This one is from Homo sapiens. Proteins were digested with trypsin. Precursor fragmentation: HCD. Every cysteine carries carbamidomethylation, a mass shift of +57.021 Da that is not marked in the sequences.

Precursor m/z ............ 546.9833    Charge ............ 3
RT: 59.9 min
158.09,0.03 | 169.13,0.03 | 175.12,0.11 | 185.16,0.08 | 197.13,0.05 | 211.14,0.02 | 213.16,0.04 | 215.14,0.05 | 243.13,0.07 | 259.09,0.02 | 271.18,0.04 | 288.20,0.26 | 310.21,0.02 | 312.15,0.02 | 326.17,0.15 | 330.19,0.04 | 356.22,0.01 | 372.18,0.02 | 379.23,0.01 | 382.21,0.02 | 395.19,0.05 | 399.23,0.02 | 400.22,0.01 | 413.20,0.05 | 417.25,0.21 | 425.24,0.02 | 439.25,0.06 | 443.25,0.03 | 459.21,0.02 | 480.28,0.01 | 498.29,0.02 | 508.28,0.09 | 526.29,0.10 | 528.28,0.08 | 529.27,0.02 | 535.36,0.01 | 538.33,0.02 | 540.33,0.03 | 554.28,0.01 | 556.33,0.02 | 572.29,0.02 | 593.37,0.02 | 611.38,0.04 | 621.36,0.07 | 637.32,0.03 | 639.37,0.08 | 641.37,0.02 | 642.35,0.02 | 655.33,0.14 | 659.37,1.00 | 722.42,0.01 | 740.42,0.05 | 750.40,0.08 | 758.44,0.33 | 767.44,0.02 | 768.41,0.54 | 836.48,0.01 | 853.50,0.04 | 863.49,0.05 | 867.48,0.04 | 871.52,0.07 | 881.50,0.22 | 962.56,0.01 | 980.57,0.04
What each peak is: 158.09 = y1-17 | 169.13 = int. PV-28 | 175.12 = y1 | 185.16 = int. IV-28 | 197.13 = int. PV | 211.14 = b2 | 213.16 = int. IV | 215.14 = int. IQ[Deamidated]-28 | 243.13 = int. IQ[Deamidated] | 259.09 = int. EE | 271.18 = y2-17 | 288.20 = y2 | 310.21 = b3 | 326.17 = int. PVE | 356.22 = int. IQ[Deamidated]I | 372.18 = int. LEE | 399.23 = y3-18 | 400.22 = y3-17 | 413.20 = int. PVES | 417.25 = y3 | 439.25 = b4 | 443.25 = int. SIQ[Deamidated]I | 459.21 = int. ESIQ[Deamidated] | 498.29 = a5 | 508.28 = b5-18 | 526.29 = b5 | 528.28 = y4-18 | 611.38 = a6 | 621.36 = b6-18 | 639.37 = b6 | 641.37 = y5-18 | 642.35 = y5-17 | 655.33 = int. PVESIQ[Deamidated] | 659.37 = y5 | 740.42 = a7 | 750.40 = b7-18 | 758.44 = y6 | 768.41 = b7 | 853.50 = a8 | 863.49 = b8-18 | 871.52 = y7 | 881.50 = b8 | 962.56 = b9-18 | 980.57 = b9
ID: LPVESIQ[Deamidated]IVLEELR
Conf.: near certain
Species: Homo sapiens
Observed mass: 1637.928 Da